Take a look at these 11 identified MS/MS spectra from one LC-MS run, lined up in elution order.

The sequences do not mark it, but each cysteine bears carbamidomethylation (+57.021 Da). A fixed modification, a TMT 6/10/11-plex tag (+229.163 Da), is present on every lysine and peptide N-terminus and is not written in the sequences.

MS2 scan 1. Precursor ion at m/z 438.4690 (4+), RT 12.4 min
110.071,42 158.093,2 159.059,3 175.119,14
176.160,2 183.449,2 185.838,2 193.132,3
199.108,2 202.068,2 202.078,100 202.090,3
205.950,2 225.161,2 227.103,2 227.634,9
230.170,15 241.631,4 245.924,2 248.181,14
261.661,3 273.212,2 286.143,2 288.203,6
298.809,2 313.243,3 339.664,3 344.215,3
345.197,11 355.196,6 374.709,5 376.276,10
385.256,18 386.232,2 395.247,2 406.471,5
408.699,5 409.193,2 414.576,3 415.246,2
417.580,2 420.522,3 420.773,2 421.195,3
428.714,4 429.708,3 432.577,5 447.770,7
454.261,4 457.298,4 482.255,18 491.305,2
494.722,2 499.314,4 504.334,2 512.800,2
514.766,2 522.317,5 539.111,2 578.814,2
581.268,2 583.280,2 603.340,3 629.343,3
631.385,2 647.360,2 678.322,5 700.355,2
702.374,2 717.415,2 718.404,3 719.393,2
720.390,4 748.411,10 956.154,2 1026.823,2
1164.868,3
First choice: DHINM[+15.9949]M[+15.9949]PEHPLR (secure, 99%)
PTMs: oxidation on M5 and oxidation on M6 | Theoretical neutral mass: 1749.8494 Da | Bond coverage: 9 of 11 | Observed mass: 1749.847 Da
What each peak is: imm(H) at 110.071; y1-NH3+ at 158.093; y1+ at 175.119; y3++ at 193.132; whole tag at 230.170; b2++ at 241.631; y4++ at 261.661; y2+ at 288.203; b1+ at 345.197; b4++ at 355.196; y6++ at 374.709; y3+ at 385.256; b5++ at 428.714; a2+ at 454.261; b2+ at 482.255; y4+ at 522.317; y6+ at 748.411

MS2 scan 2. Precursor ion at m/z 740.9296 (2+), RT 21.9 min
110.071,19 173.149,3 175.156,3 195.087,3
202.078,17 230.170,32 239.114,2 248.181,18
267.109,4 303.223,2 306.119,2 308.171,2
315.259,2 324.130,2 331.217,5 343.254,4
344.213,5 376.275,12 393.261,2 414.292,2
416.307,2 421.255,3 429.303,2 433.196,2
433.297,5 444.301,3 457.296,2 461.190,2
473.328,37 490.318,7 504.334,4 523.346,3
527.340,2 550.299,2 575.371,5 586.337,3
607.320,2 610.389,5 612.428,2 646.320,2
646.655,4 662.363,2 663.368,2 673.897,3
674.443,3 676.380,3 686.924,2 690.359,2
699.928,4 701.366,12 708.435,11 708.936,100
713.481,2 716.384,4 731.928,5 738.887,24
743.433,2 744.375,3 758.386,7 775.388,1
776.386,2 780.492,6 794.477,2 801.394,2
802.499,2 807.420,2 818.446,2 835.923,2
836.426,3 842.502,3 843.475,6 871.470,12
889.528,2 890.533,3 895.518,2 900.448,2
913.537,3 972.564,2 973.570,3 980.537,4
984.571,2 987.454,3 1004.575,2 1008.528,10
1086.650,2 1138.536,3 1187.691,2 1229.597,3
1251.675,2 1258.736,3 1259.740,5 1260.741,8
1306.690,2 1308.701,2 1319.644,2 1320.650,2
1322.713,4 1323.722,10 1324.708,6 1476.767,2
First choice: NLEDGIHPK (secure, 99%)
PTMs: only the fixed ones | Theoretical neutral mass: 1479.8451 Da | Bond coverage: 8 of 8 | Observed mass: 1479.845 Da
What each peak is: imm(H) at 110.071; whole tag at 230.170; internal GIH at 308.171; b1+ at 344.213; y1+ at 376.275; a2+ at 429.303; b2+ at 457.296; y2+ at 473.328; b3+ at 586.337; y3+ at 610.389; b4+ at 701.366; prec-H2O++ at 731.928; b5+ at 758.386; y5+ at 780.492; a6+ at 843.475; b6+ at 871.470; y6+ at 895.518; a7+ at 980.537; b7+ at 1008.528

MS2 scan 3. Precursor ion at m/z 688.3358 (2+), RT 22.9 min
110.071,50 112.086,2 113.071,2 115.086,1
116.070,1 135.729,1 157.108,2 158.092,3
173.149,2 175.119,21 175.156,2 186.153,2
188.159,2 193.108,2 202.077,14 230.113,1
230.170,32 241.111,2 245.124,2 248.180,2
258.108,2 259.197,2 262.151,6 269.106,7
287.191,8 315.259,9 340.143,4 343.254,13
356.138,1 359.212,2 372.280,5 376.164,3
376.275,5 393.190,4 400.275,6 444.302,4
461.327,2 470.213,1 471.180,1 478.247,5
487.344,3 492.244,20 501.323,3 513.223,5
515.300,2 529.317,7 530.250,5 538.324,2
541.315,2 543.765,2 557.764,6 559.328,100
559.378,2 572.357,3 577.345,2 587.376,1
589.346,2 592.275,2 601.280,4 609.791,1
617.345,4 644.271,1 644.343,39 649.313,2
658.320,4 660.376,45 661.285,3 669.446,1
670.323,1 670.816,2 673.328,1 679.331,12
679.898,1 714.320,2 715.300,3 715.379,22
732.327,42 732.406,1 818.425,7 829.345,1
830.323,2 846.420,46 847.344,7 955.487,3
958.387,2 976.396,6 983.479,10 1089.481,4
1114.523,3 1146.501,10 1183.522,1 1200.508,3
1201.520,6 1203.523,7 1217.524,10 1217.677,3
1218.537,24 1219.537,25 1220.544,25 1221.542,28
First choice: GLEDAMHMSR (secure, 99%)
PTMs: only the fixed ones | Theoretical neutral mass: 1374.6587 Da | Bond coverage: 9 of 9 | Observed mass: 1374.657 Da
What each peak is: imm(H) at 110.071; imm(R-NH3) at 112.086; y1-H2O+ at 157.108; y1-NH3+ at 158.092; y1+ at 175.119; whole tag at 230.170; internal MH-CO at 241.111; y2-NH3+ at 245.124; a1+ at 259.197; y2+ at 262.151; internal MH at 269.106; b1+ at 287.191; internal AMH at 340.143; internal HMS at 356.138; a2+ at 372.280; y3-NH3+ at 376.164; y3+ at 393.190; b2+ at 400.275; internal AMHM at 471.180; b7++ at 492.244; a3+ at 501.323; y4-NH3+ at 513.223; b3+ at 529.317; y4+ at 530.250; b8++ at 557.764; b9-H2O++ at 592.275; b9++ at 601.280; b4+ at 644.343; y5+ at 661.285; prec-H2O++ at 679.331; y6-H2O+ at 714.320; y6-NH3+ at 715.300; b5+ at 715.379; y6+ at 732.327; a6+ at 818.425; y7-H2O+ at 829.345; y7-NH3+ at 830.323; b6+ at 846.420; a7+ at 955.487; y8-H2O+ at 958.387; y8+ at 976.396; b7+ at 983.479; y9+ at 1089.481; b8+ at 1114.523

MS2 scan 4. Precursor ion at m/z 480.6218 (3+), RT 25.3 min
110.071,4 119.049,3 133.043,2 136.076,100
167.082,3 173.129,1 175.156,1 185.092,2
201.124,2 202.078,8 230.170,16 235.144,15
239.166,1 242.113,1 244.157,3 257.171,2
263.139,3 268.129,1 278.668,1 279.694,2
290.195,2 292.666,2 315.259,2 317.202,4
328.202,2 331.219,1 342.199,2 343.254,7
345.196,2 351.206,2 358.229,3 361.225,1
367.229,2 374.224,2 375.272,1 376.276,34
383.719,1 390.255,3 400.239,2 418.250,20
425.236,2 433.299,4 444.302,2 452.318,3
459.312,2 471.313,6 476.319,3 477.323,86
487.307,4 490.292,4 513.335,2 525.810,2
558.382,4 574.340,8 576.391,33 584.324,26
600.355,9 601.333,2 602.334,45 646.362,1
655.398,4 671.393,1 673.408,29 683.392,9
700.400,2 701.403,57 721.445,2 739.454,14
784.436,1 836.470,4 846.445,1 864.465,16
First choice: STPSVYVTK (secure, 99%)
PTMs: only the fixed ones | Theoretical neutral mass: 1438.8437 Da | Bond coverage: 7 of 8 | Observed mass: 1438.844 Da
What each peak is: imm(Y) at 136.076; internal PS-H2O at 167.082; internal VT-CO at 173.129; internal PS at 185.092; internal VT at 201.124; whole tag at 230.170; internal VY-CO at 235.144; y2++ at 239.166; internal VY at 263.139; y3-H2O++ at 279.694; b1+ at 317.202; y4-H2O++ at 361.225; y1+ at 376.276; a2+ at 390.255; b2-H2O+ at 400.239; b2+ at 418.250; y2-H2O+ at 459.312; y2+ at 477.323; a3+ at 487.307; y3-H2O+ at 558.382; a4+ at 574.340; y3+ at 576.391; b4-H2O+ at 584.324; b4+ at 602.334; a5+ at 673.408; b5-H2O+ at 683.392; b5+ at 701.403; y4-H2O+ at 721.445; y4+ at 739.454; a6+ at 836.470; b6+ at 864.465

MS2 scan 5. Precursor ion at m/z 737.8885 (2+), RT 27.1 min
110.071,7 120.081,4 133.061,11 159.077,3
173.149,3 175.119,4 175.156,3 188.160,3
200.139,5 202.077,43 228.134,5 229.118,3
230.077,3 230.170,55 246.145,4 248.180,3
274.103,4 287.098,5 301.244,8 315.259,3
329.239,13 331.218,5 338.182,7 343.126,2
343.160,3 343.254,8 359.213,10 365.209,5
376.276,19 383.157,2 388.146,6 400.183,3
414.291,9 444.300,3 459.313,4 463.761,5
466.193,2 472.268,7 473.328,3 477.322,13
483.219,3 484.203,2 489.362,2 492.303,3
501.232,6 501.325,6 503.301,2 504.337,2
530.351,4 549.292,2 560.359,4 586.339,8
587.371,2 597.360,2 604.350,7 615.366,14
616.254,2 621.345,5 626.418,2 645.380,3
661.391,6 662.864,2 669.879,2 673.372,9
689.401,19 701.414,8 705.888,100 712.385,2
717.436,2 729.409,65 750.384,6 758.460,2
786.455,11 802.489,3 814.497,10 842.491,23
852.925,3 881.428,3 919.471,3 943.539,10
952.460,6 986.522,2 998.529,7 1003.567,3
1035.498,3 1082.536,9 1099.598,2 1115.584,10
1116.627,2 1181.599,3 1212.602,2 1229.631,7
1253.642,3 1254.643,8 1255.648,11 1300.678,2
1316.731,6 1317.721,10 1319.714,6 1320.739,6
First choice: VYEEMAM[+15.9949]K (probable, 90%)
PTMs: oxidation on M7 | Theoretical neutral mass: 1473.7613 Da | Bond coverage: 7 of 7 | Observed mass: 1473.762 Da
What each peak is: whole tag at 230.170; a1+ at 301.244; b1+ at 329.239; y1+ at 376.276; y2-CH4SO+ at 459.313; b2+ at 492.303; y3-CH4SO+ at 530.351; b3+ at 621.345; y4-CH4SO+ at 661.391; prec-CH4SO++ at 705.888; b4+ at 750.384; b5+ at 881.428; y6-CH4SO+ at 919.471; b6+ at 952.460; b7-CH4SO+ at 1035.498; y7-CH4SO+ at 1082.536

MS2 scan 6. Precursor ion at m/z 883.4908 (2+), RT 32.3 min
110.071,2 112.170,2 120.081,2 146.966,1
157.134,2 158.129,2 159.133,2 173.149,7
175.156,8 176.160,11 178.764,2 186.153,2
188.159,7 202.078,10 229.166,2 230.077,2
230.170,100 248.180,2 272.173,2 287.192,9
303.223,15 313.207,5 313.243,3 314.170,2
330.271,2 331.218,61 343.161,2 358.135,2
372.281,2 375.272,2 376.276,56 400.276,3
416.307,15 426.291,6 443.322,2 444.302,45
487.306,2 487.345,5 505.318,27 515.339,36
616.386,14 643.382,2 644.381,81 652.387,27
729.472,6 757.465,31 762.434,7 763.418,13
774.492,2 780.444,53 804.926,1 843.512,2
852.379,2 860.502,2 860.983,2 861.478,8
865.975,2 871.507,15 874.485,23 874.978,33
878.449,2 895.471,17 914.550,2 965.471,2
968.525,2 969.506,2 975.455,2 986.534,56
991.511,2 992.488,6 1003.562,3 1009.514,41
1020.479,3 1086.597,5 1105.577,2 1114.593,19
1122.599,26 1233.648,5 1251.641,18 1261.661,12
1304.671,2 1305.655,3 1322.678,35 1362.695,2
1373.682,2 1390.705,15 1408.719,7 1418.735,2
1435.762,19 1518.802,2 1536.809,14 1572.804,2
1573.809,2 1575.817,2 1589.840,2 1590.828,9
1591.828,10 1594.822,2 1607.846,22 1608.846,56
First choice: TIAEINDQFEK (secure, 99%)
PTMs: only the fixed ones | Theoretical neutral mass: 1764.9664 Da | Bond coverage: 10 of 10 | Observed mass: 1764.967 Da
What each peak is: imm(F) at 120.081; internal ND at 230.077; whole tag at 230.170; a1+ at 303.223; internal IAE at 314.170; b1+ at 331.218; internal IND at 343.161; internal NDQ at 358.135; y1+ at 376.276; a2+ at 416.307; b2-H2O+ at 426.291; b2+ at 444.302; y2-H2O+ at 487.306; a3+ at 487.345; y2+ at 505.318; b3+ at 515.339; a4+ at 616.386; b4+ at 644.381; y3+ at 652.387; a5+ at 729.472; b5+ at 757.465; y4-H2O+ at 762.434; y4-NH3+ at 763.418; y4+ at 780.444; a6+ at 843.512; b6+ at 871.507; prec-H2O++ at 874.485; prec-NH3++ at 874.978; y5-NH3+ at 878.449; y5+ at 895.471; b7-H2O+ at 968.525; b7-NH3+ at 969.506; b7+ at 986.534; y6-H2O+ at 991.511; y6-NH3+ at 992.488; y6+ at 1009.514; a8+ at 1086.597; y7-NH3+ at 1105.577; b8+ at 1114.593; y7+ at 1122.599; y8+ at 1251.641; b9+ at 1261.661; y9-H2O+ at 1304.671; y9-NH3+ at 1305.655; y9+ at 1322.678; b10-NH3+ at 1373.682; b10+ at 1390.705; y10-NH3+ at 1418.735; y10+ at 1435.762

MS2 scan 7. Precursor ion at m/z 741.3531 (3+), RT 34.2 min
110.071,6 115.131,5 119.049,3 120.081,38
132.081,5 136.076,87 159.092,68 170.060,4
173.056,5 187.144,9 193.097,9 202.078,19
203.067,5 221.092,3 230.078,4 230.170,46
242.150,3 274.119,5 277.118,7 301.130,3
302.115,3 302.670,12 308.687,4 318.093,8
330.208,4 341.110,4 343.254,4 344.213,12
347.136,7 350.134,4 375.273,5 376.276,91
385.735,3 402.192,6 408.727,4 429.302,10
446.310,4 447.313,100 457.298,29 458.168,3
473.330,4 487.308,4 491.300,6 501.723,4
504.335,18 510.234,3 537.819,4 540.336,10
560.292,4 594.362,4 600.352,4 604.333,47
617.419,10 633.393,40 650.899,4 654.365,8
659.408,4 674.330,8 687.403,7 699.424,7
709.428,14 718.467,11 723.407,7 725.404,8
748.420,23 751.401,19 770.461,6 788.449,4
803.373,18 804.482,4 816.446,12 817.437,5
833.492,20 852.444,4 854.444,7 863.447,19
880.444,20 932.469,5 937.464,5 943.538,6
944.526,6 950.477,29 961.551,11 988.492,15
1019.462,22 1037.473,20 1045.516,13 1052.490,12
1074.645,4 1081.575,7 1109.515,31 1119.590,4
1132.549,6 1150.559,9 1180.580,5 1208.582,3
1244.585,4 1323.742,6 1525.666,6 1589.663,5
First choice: NIM[+15.9949]FEGDGYSDDWAK (secure, 99%)
PTMs: oxidation on M3 | Theoretical neutral mass: 2221.0403 Da | Bond coverage: 14 of 14 | Observed mass: 2221.037 Da
What each peak is: imm(F) at 120.081; imm(Y) at 136.076; imm(W) at 159.092; internal GD at 173.056; internal GY-CO at 193.097; internal SD at 203.067; internal GY at 221.092; internal GDG at 230.078; whole tag at 230.170; internal DW-CO at 274.119; internal FE at 277.118; internal DW at 302.115; y3-NH3++ at 308.687; internal SDD at 318.093; b1+ at 344.213; y1+ at 376.276; a2+ at 429.302; y2+ at 447.313; b2+ at 457.298; b3-CH4SO+ at 540.336; b3+ at 604.333; y3+ at 633.393; b4-CH4SO+ at 687.403; a4+ at 723.407; y4+ at 748.420; b4+ at 751.401; b5-CH4SO+ at 816.446; a5+ at 852.444; y5+ at 863.447; b5+ at 880.444; y6-H2O+ at 932.469; b6+ at 937.464; y6+ at 950.477; b7-CH4SO+ at 988.492; b8-CH4SO+ at 1045.516; b7+ at 1052.490; b8+ at 1109.515; b9-CH4SO+ at 1208.582; b12-CH4SO+ at 1525.666; b12+ at 1589.663

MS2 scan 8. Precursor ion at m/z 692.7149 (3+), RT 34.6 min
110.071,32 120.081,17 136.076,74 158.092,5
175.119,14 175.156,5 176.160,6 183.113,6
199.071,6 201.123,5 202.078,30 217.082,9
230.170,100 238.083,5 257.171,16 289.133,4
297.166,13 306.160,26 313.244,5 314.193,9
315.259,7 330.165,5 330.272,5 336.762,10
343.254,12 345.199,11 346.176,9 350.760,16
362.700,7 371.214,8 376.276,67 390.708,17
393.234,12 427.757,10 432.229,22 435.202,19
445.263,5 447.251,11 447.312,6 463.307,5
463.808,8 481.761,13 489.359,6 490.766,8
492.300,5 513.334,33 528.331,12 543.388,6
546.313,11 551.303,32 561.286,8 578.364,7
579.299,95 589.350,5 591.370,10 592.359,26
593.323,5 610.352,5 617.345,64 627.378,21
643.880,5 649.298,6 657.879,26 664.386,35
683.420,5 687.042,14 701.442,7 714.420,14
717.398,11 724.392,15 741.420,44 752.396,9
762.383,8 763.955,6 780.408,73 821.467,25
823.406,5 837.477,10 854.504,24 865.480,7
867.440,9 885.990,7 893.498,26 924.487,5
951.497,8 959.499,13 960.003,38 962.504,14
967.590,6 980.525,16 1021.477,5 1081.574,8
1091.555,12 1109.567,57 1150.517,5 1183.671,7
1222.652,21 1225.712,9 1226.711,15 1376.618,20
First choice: LKPEEQMLVDEMR (secure, 99%)
PTMs: only the fixed ones | Theoretical neutral mass: 2075.1161 Da | Bond coverage: 11 of 12 | Observed mass: 2075.123 Da
What each peak is: y1-NH3+ at 158.092; y1+ at 175.119; whole tag at 230.170; y2-NH3+ at 289.133; y2+ at 306.160; a1+ at 315.259; b1+ at 343.254; b2++ at 350.760; y3+ at 435.202; b4++ at 463.808; b5++ at 528.331; b6++ at 592.359; y5+ at 649.298; b7++ at 657.879; prec-NH3+++ at 687.042; b8++ at 714.420; y6+ at 762.383; b9++ at 763.955; b10++ at 821.467; y12++ at 867.440; b11++ at 885.990; y8+ at 1021.477; y9+ at 1150.517; y11+ at 1376.618

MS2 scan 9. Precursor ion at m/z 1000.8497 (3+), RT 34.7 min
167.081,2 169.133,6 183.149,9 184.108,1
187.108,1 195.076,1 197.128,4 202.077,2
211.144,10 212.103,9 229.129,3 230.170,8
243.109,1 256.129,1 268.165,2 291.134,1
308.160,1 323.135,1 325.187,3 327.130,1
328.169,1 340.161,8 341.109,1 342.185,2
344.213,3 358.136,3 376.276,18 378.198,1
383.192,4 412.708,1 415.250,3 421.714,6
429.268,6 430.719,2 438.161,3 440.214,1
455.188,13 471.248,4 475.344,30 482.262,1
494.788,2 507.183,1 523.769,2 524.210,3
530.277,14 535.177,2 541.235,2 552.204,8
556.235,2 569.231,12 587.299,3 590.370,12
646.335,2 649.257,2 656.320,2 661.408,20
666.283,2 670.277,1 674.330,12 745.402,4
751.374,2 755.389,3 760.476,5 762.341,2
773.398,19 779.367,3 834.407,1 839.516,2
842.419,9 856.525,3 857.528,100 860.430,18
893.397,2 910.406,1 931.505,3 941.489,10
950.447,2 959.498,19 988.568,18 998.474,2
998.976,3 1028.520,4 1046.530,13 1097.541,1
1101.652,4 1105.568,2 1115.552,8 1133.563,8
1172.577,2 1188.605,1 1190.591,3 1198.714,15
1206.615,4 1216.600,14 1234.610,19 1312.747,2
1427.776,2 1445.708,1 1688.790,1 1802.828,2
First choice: NADGSVSVSSTPNQDNPLMPVADVK (secure, 99%)
PTMs: only the fixed ones | Theoretical neutral mass: 2999.5276 Da | Bond coverage: 23 of 24 | Observed mass: 2999.527 Da
What each peak is: internal PV-CO at 169.133; internal PL-CO at 183.149; internal PN-CO at 184.108; internal SV at 187.108; internal PV at 197.128; internal PL at 211.144; internal PN at 212.103; whole tag at 230.170; internal NQ at 243.109; internal PVA at 268.165; internal NPL at 325.187; internal DNP at 327.130; internal MPV at 328.169; internal PNQ at 340.161; internal PLM at 342.185; b1+ at 344.213; internal NQD at 358.136; y1+ at 376.276; internal PVAD at 383.192; b2+ at 415.250; y6++ at 429.268; internal DNPL at 440.214; internal PNQD at 455.188; y2+ at 475.344; internal PVADV at 482.262; y7++ at 494.788; b3+ at 530.277; internal PNQDN at 569.231; b4+ at 587.299; y3+ at 590.370; a5+ at 646.335; b5-H2O+ at 656.320; y4+ at 661.408; internal PNQDNP at 666.283; b5+ at 674.330; a6+ at 745.402; b6-H2O+ at 755.389; y5+ at 760.476; b6+ at 773.398; y6-H2O+ at 839.516; b7-H2O+ at 842.419; y6+ at 857.528; b7+ at 860.430; a8+ at 931.505; b8-H2O+ at 941.489; b8+ at 959.498; y7+ at 988.568; b9-H2O+ at 1028.520; b9+ at 1046.530; y8+ at 1101.652; y19-H2O++ at 1105.568; b10-H2O+ at 1115.552; b10+ at 1133.563; y9+ at 1198.714; a11+ at 1206.615; b11-H2O+ at 1216.600; b11+ at 1234.610; y10+ at 1312.747; y11+ at 1427.776; b13+ at 1445.708; b15+ at 1688.790; b16+ at 1802.828

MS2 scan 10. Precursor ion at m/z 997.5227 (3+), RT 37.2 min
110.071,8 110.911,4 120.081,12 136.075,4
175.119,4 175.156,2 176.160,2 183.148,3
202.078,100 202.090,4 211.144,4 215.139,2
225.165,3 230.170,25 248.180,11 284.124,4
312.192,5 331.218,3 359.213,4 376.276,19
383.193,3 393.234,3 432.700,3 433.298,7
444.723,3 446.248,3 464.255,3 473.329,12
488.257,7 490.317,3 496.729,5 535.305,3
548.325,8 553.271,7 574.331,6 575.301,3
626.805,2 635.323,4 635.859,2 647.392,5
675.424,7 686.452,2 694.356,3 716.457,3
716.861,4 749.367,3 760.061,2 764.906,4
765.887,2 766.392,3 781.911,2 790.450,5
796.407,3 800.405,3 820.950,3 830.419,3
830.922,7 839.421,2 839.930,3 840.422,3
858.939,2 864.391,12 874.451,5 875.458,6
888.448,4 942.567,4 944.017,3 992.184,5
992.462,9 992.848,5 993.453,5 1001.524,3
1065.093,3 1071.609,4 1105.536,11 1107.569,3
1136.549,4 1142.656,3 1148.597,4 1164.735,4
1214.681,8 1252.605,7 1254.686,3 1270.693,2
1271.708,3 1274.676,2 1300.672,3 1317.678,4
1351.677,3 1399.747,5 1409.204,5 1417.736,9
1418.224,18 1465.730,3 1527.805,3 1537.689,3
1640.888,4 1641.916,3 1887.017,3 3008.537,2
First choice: EEFNDQLFVLQQQAEQQGRPK (probable, 90%)
PTMs: only the fixed ones | Theoretical neutral mass: 2989.5663 Da | Bond coverage: 16 of 20 | Observed mass: 2989.546 Da
What each peak is: imm(F) at 120.081; whole tag at 230.170; a1+ at 331.218; b1+ at 359.213; y1+ at 376.276; y2+ at 473.329; b2+ at 488.257; b3+ at 635.323; y9++ at 635.859; y4+ at 686.452; b4+ at 749.367; b5+ at 864.391; y6+ at 942.567; b6+ at 992.462; y7+ at 1071.609; b7+ at 1105.536; y8+ at 1142.656; b8+ at 1252.605; y9+ at 1270.693; b9+ at 1351.677

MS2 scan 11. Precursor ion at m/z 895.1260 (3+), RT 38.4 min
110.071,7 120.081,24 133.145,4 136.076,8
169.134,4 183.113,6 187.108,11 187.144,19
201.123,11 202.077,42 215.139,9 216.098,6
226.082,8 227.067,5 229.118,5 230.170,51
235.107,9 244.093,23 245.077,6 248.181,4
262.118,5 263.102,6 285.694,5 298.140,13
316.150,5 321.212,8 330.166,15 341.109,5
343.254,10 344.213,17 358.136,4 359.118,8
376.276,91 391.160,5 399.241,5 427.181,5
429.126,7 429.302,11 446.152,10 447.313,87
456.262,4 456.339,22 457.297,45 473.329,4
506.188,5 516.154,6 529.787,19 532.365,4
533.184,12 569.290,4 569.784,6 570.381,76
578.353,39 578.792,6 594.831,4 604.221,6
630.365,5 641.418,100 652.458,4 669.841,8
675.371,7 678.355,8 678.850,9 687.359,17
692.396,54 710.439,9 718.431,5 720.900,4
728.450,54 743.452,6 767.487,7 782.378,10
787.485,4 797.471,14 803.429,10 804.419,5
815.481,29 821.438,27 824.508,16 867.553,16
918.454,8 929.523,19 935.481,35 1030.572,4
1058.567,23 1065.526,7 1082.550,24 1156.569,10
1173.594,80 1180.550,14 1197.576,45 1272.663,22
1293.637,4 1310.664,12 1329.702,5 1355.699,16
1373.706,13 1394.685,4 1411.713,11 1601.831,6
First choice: NILASSNEDVTIDFNENMAK (secure, 99%)
PTMs: only the fixed ones | Theoretical neutral mass: 2682.3576 Da | Bond coverage: 19 of 19 | Observed mass: 2682.356 Da
What each peak is: imm(F) at 120.081; internal VT-H2O at 183.113; internal TI-CO at 187.144; internal VT at 201.123; internal TI at 215.139; internal NE-CO at 216.098; internal NE-H2O at 226.082; internal ED-H2O at 227.067; internal ID at 229.118; whole tag at 230.170; internal DF-CO at 235.107; internal NE at 244.093; internal ED at 245.077; internal FN at 262.118; internal DF at 263.102; internal DVT-H2O at 298.140; internal DVT at 316.150; internal TID at 330.166; internal NED-H2O at 341.109; b1+ at 344.213; internal NEN at 358.136; internal NED at 359.118; y1+ at 376.276; internal FNE at 391.160; a2+ at 429.302; internal SNED at 446.152; y2+ at 447.313; b2+ at 457.297; internal DFNE at 506.188; b3+ at 570.381; y3+ at 578.353; b4+ at 641.418; y4-NH3+ at 675.371; y4+ at 692.396; b5-H2O+ at 710.439; b5+ at 728.450; a6+ at 787.485; b6-H2O+ at 797.471; y5-H2O+ at 803.429; y5-NH3+ at 804.419; b6+ at 815.481; y5+ at 821.438; y6-NH3+ at 918.454; b7+ at 929.523; y6+ at 935.481; a8+ at 1030.572; b8+ at 1058.567; y7-NH3+ at 1065.526; y7+ at 1082.550; b9-NH3+ at 1156.569; b9+ at 1173.594; y8-NH3+ at 1180.550; y8+ at 1197.576; b10+ at 1272.663; y9-NH3+ at 1293.637; y9+ at 1310.664; b11-H2O+ at 1355.699; b11+ at 1373.706; y10-NH3+ at 1394.685; y10+ at 1411.713; b13+ at 1601.831

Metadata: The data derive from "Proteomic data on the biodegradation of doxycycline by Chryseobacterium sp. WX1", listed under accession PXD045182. The sample comes from Chryseobacterium sp. P567. Recorded for this sample: strain: WX1; material: cells; time: 24 h; medium: doxycycline degradation medium. Proteins were cut into peptides with trypsin. Instrument = Orbitrap Exploris 480; fragmentation = HCD.